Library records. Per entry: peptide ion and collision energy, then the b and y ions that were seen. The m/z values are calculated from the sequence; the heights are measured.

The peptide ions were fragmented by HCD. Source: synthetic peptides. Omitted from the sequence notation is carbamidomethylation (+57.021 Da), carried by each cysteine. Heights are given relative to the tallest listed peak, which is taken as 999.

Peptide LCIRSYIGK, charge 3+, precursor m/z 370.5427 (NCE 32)
147.113 649 y1
204.134 999 y2
272.157 10 b4^2
274.122 120 b2
317.218 120 y3
362.211 30 y6^2
418.753 240 y7^2
480.282 10 y4
498.768 390 y8^2
543.307 10 b4
567.314 40 y5
630.339 20 b5
723.415 70 y6
793.403 370 b6
836.499 20 y7

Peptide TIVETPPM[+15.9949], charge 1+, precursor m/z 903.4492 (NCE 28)
215.139 20 b2
263.106 70 y2
314.207 10 b3
360.159 999 y3
443.250 20 b4
461.206 100 y4
544.298 20 b5

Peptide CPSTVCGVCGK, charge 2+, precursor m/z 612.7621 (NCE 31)
147.113 100 y1
204.134 260 y2
258.091 260 b2
345.123 240 b3
364.165 609 y3
446.170 80 b4
463.233 50 y4
520.255 320 y5
532.747 589 y10^2
545.239 100 b5
680.285 999 y6
705.269 20 b6
762.291 50 b7
779.354 509 y7
861.359 80 b8
880.402 410 y8
967.434 699 y9
1064.486 180 y10

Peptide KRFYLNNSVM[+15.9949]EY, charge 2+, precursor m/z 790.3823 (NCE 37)
182.081 999 y1
285.203 270 b2
458.159 290 y3
512.272 180 b8^2
595.335 240 b4
708.419 260 b5
822.462 589 b6
936.505 599 b7
1023.537 869 b8
1122.605 300 b9

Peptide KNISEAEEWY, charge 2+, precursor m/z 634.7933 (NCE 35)
182.081 999 y1
243.145 80 b2
356.229 190 b3
368.160 220 y2
443.261 50 b4
572.304 150 b5
643.341 160 b6
772.384 270 b7
901.426 609 b8
1087.505 90 b9

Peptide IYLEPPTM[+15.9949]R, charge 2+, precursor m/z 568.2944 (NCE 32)
175.119 20 y1
260.631 30 y4^2
277.155 979 b2
309.157 480 y5^2
390.239 170 b3
519.281 40 b4
520.255 80 y4
617.308 999 y5
746.350 160 y6
859.434 230 y7
1022.498 40 y8

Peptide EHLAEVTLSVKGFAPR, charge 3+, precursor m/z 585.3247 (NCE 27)
175.119 45 y1
267.109 477 b2
272.172 23 y2
338.200 114 y6^2
343.209 23 y3
380.193 250 b3
431.251 68 y8^2
451.230 45 b4
487.793 45 y9^2
490.277 23 y4
538.317 114 y10^2
547.299 431 y5
580.273 23 b5
587.851 182 y11^2
652.372 272 y12^2
675.394 204 y6
679.341 45 b6
687.891 885 y13^2
744.433 999 y14^2
774.462 68 y7
780.389 45 b7
861.494 114 y8
893.473 23 b8
974.578 45 y9
980.505 23 b9
1075.626 68 y10

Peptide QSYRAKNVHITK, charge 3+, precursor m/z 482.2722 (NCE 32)
147.113 823 y1
216.098 59 b2
248.160 999 y2
249.655 196 y4^2
299.190 59 y5^2
361.245 392 y3
474.257 59 b8^2
498.303 431 y4
542.786 372 b9^2
597.372 274 y5
599.328 98 b10^2
606.299 215 b5
615.359 294 y10^2
649.852 235 b11^2
658.875 783 y11^2
711.415 255 y6
734.394 98 b6

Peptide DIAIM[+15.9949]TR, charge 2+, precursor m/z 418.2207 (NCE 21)
229.118 300 b2
268.647 10 y4^2
276.167 20 y2
300.155 100 b3
304.165 80 y5^2
360.707 10 y6^2
423.202 120 y3
536.286 190 y4
607.323 999 y5

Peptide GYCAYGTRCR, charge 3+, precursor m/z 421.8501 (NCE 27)
175.119 10 y1
221.092 30 b2
325.164 30 y5^2
381.123 10 b3
406.695 90 y6^2
442.214 280 y7^2
522.229 999 y8^2

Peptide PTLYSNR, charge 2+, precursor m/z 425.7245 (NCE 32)
175.119 320 y1
199.108 320 b2
289.162 40 y2
312.192 40 b3
376.194 210 y3
539.257 609 y4
652.341 819 y5
753.389 999 y6

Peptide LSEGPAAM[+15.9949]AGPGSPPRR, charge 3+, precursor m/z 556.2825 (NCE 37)
175.119 456 y1
201.123 456 b2
263.166 43 y4^2
383.720 152 y7^2
412.230 304 y8^2
447.749 478 y9^2
521.267 391 y10^2
556.785 500 y11^2
592.304 434 y12^2
612.358 22 y5
640.830 543 y13^2
669.341 999 y14^2
733.862 521 y15^2
766.432 130 y7
777.378 673 y16^2
823.453 130 y8
894.490 109 y9

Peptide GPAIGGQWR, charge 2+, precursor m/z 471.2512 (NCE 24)
155.081 160 b2
175.119 20 y1
226.119 370 b3
339.203 140 b4
358.696 20 y6^2
361.198 10 y2
396.224 30 b5
442.741 80 y8^2
489.257 10 y3
546.278 130 y4
603.300 999 y5
716.384 290 y6
787.421 220 y7

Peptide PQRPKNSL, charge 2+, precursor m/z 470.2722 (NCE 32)
132.102 230 y1
219.134 669 y2
226.119 310 b2
304.187 310 b5^2
361.209 460 b6^2
382.220 999 b3
404.725 599 b7^2
461.272 320 y4
607.367 579 b5
714.426 589 y6
721.410 629 b6
842.484 949 y7